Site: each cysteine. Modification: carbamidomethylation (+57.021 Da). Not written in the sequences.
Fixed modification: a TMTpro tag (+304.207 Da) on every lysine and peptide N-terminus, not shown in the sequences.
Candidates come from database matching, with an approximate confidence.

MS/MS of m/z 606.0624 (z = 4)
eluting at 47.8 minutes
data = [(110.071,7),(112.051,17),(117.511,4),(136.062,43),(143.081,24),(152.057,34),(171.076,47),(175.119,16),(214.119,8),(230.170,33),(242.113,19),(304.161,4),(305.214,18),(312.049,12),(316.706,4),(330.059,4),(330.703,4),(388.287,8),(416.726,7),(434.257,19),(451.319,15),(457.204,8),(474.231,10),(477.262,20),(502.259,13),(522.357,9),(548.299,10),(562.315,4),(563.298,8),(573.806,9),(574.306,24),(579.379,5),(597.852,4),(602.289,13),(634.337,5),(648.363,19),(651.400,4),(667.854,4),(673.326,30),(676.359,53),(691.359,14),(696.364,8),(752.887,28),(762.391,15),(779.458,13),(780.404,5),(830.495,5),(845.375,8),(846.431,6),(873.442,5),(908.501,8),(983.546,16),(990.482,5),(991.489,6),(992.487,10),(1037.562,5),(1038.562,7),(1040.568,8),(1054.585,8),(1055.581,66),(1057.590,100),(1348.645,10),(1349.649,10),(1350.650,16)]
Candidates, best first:
* GDAGAP(+15.99)GAP(+15.99)GGKGDAGAP(+15.99)GER: 0.75
Measured neutral mass: 2420.220 Da
Marked peaks:
175.119	y1
304.161	y2
474.231	y4
602.289	y6
673.326	y7
845.375	y9
667.854	y11++
696.364	y12++
752.887	y13++
502.259	y13+++
873.442	y16++
477.262	b2
548.299	b3
676.359	b5
846.431	b7
457.204	y4-NH3
648.363	a5
242.113	internal GAP(+15.99)
305.214	whole tag

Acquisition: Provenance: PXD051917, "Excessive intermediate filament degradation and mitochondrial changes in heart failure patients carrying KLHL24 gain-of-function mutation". Organism: Homo sapiens. The proteins were cleaved with trypsin. The spectra come from Orbitrap Exploris 480, and fragmentation was by HCD.